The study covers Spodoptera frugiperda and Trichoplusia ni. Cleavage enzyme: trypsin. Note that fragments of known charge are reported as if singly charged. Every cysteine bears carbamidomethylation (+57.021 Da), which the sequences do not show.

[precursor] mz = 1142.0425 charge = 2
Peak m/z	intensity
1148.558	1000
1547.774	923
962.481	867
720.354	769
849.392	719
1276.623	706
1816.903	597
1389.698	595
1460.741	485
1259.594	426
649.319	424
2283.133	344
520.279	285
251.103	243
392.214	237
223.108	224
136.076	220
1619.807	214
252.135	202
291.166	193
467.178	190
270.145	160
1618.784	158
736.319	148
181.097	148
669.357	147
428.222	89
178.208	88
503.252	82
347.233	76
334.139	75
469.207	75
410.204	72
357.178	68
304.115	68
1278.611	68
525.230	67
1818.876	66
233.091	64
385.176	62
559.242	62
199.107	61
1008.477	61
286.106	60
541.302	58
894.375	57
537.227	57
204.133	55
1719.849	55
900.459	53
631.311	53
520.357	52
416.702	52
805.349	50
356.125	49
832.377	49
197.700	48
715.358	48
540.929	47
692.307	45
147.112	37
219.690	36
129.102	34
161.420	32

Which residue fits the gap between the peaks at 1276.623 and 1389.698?
That is a gap of 113.075, so it matches leucine or isoleucine (L/I) (residue mass 113.084).

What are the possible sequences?
YSTDPTASALQWLEAEQTSGK (prob. 0.99)

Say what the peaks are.
y1-H2O at 129.102, Y immonium at 136.076, y1 at 147.112, int(PT-H2O) at 181.097, int(PT) at 199.107, y2 at 204.133, a2 at 223.108, b2-H2O at 233.091, b2 at 251.103, int(PTA-H2O) at 252.135, int(PTA) at 270.145, int(STD-H2O) at 286.106, y3 at 291.166, int(STD) at 304.115, b3-H2O at 334.139, int(PTAS) at 357.178, y4 at 392.214, b4 at 467.178, y5-NH3 at 503.252, y5 at 520.279, int(PTASAL) at 541.302, y6-H2O at 631.311, y6 at 649.319, y7 at 720.354, b7 at 736.319, b8-H2O at 805.349, y8-NH3 at 832.377, y8 at 849.392, b9 at 894.375, y17-NH3++ at 900.459, y9 at 962.481, y19-NH3++ at 1008.477, y10 at 1148.558, y11-NH3 at 1259.594, y11 at 1276.623, y12 at 1389.698, y13 at 1460.741, y14 at 1547.774, y15 at 1618.784, y16 at 1719.849, y17 at 1816.903

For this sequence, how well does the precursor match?
From the calculated m/z, 1142.0424, an error of +0.1 ppm follows.

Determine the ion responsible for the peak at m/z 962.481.
m/z 962.481 is y9: the last 9 residues (LEAEQTSGK), charge 1+.